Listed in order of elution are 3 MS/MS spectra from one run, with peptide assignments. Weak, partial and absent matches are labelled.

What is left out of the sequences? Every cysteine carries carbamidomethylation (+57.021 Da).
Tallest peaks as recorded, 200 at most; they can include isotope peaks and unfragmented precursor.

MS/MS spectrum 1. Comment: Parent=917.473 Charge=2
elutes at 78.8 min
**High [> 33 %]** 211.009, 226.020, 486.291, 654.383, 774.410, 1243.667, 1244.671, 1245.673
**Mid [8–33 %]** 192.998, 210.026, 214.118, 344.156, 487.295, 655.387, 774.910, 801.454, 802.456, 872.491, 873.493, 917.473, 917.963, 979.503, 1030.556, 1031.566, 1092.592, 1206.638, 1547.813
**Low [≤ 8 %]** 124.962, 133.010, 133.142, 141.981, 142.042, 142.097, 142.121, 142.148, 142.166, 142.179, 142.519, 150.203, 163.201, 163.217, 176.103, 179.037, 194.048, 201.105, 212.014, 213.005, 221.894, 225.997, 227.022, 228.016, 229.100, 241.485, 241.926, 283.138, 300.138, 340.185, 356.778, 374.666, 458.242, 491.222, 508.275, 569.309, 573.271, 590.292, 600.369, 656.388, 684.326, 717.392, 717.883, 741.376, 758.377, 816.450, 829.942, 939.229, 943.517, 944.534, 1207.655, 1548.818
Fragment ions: y_5 = 600.369, y_7 +TD = 816.450, y_8 +Y = 979.503, y_9 +L = 1092.592, y_10 +N = 1206.638, y_13 +PMI = 1547.813, y_13++ = 774.410, parent++ = 917.473, y_13++ iso1 = 774.910, y_13 iso1 = 1548.818
Candidates, best first:
* TGQPMINLYTDR(+6.02)ETGK(+4.03) - fair, 75%

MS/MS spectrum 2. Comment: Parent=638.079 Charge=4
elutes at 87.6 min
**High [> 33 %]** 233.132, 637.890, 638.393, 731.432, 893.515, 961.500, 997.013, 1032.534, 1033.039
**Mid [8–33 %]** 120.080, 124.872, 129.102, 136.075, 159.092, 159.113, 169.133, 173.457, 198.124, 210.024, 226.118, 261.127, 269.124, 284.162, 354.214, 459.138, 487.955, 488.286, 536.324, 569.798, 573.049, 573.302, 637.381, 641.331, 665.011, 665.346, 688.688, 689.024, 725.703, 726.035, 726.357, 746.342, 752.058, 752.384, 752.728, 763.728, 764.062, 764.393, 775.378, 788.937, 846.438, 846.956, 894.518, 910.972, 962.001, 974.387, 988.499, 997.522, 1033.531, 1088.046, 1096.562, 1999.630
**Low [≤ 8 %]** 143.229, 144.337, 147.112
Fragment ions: y_5 = 536.324, y_13+++ = 487.955, y_14++ +D = 788.937, y_16++ +ED = 910.972, y_17++ +T = 961.500, y_17+++ = 641.331, y_18++ +A = 997.013, y_18+++ = 665.011, y_19++ +A = 1032.534, y_19+++ = 688.688, y_20++ +Q = 1096.562, y_21+++ +P = 763.728, y_21++++ = 573.049, b_2 +M(+15.99)L = 261.127, y_18-NH3++ = 988.499, y_20-NH3++ = 1088.046, a_2 = 233.132, int. PQ-CO = 198.124, int. PQ = 226.118, y_13+++ iso1 = 488.286, y_21++++ iso1 = 573.302, y_18+++ iso1 = 665.346, y_19+++ iso1 = 689.024, y_21+++ iso1 = 764.062, y_21+++ iso2 = 764.393, y_17++ iso1 = 962.001, y_18++ iso1 = 997.522, y_19++ iso1 = 1033.039
Candidates, best first:
* M(+15.99)LPQAATEDDIR(+6.02)GQLQSHGVQAR(+6.02) - good, 90%
Residues whose order the peaks leave open: M1-L2, E8-D9, I11-H18, G19-R23

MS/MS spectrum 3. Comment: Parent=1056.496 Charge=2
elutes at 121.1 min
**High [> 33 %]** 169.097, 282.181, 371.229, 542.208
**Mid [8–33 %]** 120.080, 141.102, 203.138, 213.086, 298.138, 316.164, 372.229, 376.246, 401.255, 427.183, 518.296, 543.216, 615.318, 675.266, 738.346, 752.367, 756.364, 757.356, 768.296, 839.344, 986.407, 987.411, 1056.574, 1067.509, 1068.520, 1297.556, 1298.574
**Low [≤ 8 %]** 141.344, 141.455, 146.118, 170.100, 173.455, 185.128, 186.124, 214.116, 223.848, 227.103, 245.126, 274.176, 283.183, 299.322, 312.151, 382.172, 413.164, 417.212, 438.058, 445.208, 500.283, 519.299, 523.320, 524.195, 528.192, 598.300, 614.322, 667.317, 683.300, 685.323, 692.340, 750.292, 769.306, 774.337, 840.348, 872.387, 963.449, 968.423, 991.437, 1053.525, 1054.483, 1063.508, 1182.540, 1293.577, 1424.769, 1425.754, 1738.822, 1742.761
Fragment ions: y_2 +LA = 203.138, y_3 +A = 274.176, y_4 +P = 371.229, y_5 +F = 518.296, b_6 = 598.300, b_7 +S = 685.323, b_8 +A = 756.364, b_11 +PDV = 1067.509, b_12 +D = 1182.540, b_13 +D = 1297.556, y_2-H2O = 185.128, b_7-H2O = 667.317, b_8-H2O = 738.346, int. PAL = 282.181, int. PEA = 298.138, int. AFP = 316.164, int. DPEA = 413.164, int. PDVD = 427.183, int. PEAF = 445.208, int. PDVDD = 542.208, imm F = 120.080, int. PAL iso1 = 283.183, y_4 iso1 = 372.229, y_5 iso1 = 519.299, int. PDVDD iso1 = 543.216, b_11 iso1 = 1068.520
Candidates, best first:
* TDK(+8.01)SSASAPDVDDPEAFPALA - firm, 99%
Residues whose order the peaks leave open: T1-A6, P9-V11, P14-A16, L20-A21

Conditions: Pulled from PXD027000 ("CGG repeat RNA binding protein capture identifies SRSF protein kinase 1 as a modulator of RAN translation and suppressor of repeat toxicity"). The sample was prepared from Homo sapiens. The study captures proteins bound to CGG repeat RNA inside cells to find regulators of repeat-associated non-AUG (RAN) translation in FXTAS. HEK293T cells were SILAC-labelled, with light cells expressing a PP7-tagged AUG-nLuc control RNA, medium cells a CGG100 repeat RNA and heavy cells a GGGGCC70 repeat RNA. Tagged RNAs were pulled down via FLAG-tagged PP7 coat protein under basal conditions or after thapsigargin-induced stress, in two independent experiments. Sample details: strain: HEK293T; material: cells; extract: FLAG pull-down of PP7-tagged RNA. The enzyme used for digestion was trypsin. Spectra from Orbitrap Fusion, fragmentation method HCD.